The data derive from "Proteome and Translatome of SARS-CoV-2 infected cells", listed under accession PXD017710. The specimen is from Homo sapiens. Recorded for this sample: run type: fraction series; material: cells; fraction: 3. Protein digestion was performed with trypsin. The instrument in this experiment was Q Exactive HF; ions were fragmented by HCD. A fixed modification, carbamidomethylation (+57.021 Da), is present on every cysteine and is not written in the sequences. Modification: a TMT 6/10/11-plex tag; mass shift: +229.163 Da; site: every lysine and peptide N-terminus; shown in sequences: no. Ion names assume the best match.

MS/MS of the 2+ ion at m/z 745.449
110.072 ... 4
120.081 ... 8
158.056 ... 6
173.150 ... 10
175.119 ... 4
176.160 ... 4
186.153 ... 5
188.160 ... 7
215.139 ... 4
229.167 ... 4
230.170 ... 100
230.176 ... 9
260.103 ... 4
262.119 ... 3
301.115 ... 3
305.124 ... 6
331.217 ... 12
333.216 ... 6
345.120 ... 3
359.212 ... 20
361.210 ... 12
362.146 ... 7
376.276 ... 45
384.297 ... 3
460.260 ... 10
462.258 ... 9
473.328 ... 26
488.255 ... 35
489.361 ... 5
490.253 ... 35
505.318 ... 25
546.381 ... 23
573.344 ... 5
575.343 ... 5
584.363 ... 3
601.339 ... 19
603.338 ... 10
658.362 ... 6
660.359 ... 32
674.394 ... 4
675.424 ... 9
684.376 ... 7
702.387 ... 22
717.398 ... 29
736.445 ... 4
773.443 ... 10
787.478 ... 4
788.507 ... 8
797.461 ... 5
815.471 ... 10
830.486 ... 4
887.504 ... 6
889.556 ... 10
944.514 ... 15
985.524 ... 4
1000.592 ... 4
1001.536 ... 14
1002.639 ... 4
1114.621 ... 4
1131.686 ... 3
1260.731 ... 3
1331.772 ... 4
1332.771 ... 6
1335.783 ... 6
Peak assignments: 376.276 = y1 | 489.361 = y2 | 546.381 = y3 | 675.424 = y4 | 788.507 = y5 | 889.556 = y6 | 1002.639 = y7 | 1131.686 = y8 | 359.212 = b1 | 488.255 = b2 | 601.339 = b3 | 702.387 = b4 | 815.471 = b5 | 944.514 = b6 | 1001.536 = b7 | 1114.621 = b8 | 684.376 = b4-18 | 797.461 = b5-18 | 331.217 = a1 | 460.260 = a2 | 573.344 = a3 | 674.394 = a4 | 787.478 = a5 | 736.445 = p-18(2+) | 230.170 = cleaved tag
Suggested sequence: EELTLEGIK (near certain)
Calculated monoisotopic mass: 1488.8805 Da; Cleavages seen: 8 of 8; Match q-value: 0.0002; From protein: Eukaryotic initiation factor 4A-II (EIF4A2, Q14240); Organism: Homo sapiens; Measured neutral mass: 1488.883 Da